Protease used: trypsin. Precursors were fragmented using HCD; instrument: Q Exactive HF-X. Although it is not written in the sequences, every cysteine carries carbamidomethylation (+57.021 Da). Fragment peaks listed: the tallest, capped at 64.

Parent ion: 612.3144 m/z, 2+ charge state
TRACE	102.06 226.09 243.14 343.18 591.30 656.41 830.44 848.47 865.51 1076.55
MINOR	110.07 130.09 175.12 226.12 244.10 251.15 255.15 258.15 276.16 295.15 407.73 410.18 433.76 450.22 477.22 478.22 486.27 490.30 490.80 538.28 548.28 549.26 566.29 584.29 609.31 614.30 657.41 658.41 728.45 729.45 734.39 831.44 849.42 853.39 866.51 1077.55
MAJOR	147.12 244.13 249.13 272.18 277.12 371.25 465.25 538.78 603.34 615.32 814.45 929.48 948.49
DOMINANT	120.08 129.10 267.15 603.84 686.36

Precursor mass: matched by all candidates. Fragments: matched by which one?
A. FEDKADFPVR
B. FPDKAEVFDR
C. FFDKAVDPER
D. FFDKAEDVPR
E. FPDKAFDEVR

Result: D, FFDKAEDVPR. A count of matched b and y ions gives 6 for A, 3 for B, 13 for C, 17 for D and 3 for E.

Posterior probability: 0.99
Peak annotations: 102.06 E immonium; 120.08 F immonium; 175.12 y1; 244.13 int. DK; 255.15 y2-NH3; 267.15 a2; 272.18 y2; 295.15 b2; 371.25 y3; 407.73 y7++; 410.18 b3; 465.25 y8++; 486.27 y4; 538.28 b4; 538.78 y9++; 591.30 b5-H2O; 609.31 b5; 615.32 y5; 686.36 y6; 814.45 y7; 853.39 b7; 929.48 y8; 1076.55 y9; 1077.55 y9 13C